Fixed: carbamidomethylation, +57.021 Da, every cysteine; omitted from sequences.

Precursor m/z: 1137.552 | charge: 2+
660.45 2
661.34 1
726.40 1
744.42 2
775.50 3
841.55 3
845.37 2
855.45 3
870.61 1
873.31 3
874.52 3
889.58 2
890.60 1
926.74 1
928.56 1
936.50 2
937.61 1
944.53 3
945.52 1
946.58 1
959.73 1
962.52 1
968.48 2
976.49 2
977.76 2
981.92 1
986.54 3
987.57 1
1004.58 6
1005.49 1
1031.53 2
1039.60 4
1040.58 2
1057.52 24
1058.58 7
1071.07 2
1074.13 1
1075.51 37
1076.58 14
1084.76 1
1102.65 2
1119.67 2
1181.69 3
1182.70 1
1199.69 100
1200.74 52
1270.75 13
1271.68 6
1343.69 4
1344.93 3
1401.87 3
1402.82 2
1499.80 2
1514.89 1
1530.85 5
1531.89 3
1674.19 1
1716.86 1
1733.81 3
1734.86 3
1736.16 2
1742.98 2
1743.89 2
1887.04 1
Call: DTSVEVIEMAPPMVDTGLNQK (firm, 99%)
Theoretical neutral mass: 2273.0919 Da
Bonds covered: 8 of 20
Source protein: Uncharacterized oxidoreductase DltE (dltE, P39577)
Residues: 172-192
Organism: Bacillus subtilis
Fragment matches: 660.45 y6; 775.50 y7 +D; 874.52 y8 +V; 1102.65 y10 +PM; 1199.69 y11 +P; 1270.75 y12 +A; 1401.87 y13 +M; 1530.85 y14 +E; 744.42 b7; 1004.58 b9 +EM; 1075.51 b10 +A; 1499.80 b14; 1181.69 y11-H2O; 855.45 b8-H2O; 986.54 b9-H2O; 1057.52 b10-H2O; 661.34 y6 isotope; 1005.49 b9 isotope; 1076.58 b10 isotope; 1200.74 y11 isotope; 1271.68 y12 isotope; 1402.82 y13 isotope; 1531.89 y14 isotope

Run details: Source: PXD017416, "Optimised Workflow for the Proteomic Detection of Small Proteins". The sample was prepared from Bacillus subtilis subsp. subtilis str. 168. Sample details: strain: 168 trp+; material: cells; extract: trypsin digest; method: LTQ Orbitrap Elite, CID. The proteins had been digested by trypsin. Tandem mass spectra were obtained by CID. Fragments were measured at unit resolution, so match them within 0.5 m/z.